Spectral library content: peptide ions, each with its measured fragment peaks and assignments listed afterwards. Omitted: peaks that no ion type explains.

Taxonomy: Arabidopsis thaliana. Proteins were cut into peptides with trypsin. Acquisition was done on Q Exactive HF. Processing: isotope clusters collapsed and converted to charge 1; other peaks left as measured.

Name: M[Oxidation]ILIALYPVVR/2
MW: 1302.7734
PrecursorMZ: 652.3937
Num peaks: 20
136.0758 9 Imm-Y
175.1190 19 y(1)
197.1283 6 b(2)-CH4SO
199.1803 6 internal-IL-CO
227.1754 4 internal-IL
233.1319 95 a(2)
261.1266 71 b(2)
310.2122 12 b(3)-CH4SO
346.2169 8 a(3)
374.2105 93 b(3)
445.2467 6 internal-ALYP
453.2827 8 y(4)-NH3
470.3086 21 y(4)
487.2958 8 b(4)
558.3331 6 b(5)
633.3716 28 y(5)
746.4560 40 y(6)
817.4936 100 y(7)
930.5776 89 y(8)
1043.6614 83 y(9)
Chance of being right: 99%

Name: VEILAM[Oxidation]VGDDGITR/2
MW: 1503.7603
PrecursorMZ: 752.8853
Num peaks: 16
175.1205 20 y(1)
201.1233 37 a(2)
215.1399 13 internal-IT
229.1185 100 b(2)
332.1632 17 internal-LAM[Oxidation]
342.2032 48 b(3)
446.2724 16 y(4)
561.2998 14 y(5)
733.3468 66 y(7)
832.4163 38 y(8)
915.4501 14 y(9)-CH4SO
979.4547 41 y(9)
986.4939 35 y(10)-CH4SO
1050.4877 55 y(10)
1099.5706 11 y(11)-CH4SO
1163.5706 22 y(11)
Chance of being right: 99%